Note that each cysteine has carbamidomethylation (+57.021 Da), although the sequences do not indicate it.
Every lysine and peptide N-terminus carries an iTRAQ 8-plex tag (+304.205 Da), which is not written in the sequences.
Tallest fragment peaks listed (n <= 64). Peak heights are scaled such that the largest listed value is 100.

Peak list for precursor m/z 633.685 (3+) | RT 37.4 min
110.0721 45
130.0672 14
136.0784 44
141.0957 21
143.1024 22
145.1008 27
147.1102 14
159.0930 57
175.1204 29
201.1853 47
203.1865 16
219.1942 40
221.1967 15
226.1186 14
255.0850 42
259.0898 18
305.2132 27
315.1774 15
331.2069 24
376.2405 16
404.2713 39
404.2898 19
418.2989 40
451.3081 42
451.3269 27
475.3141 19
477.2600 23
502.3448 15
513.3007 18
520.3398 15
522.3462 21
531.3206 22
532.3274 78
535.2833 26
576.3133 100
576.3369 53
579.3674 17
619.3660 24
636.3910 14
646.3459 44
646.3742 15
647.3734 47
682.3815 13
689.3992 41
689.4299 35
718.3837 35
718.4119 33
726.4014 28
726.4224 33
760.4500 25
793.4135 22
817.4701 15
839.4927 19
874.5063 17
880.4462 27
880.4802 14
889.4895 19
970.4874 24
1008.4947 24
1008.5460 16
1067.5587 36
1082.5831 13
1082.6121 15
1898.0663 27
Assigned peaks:
mz,ion
110.07,immonium H
159.09,immonium W
175.12,y1
305.21,tag ion
477.26,b2
532.33,y4
647.37,b4
718.41,b5
726.40,y6
817.47,b6
839.49,y7
874.51,b7
1008.55,y8-NH3
1082.58,y9
Candidates, best first:
  GDGIAVGWLGHPIFR (confident, 99%)
Mods: only the fixed ones
Elemental formula: C82[13C]7H135N24[15N]O21
Calculated monoisotopic mass: 1898.0470 Da
Cleavages seen: 9 of 14
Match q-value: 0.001
Observed mass: 1898.033 Da
Residues whose order the peaks leave open: G1-D2, G3-I4, G10-H11, P12-F14

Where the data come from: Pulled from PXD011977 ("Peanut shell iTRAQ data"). Biological source: Arachis hypogaea. Sample details: run type: fraction series; material: shell; extract: high-pH reversed-phase peptide fraction; itraq channels: mixed treatment conditions. Protease: trypsin. Recorded on TripleTOF 5600.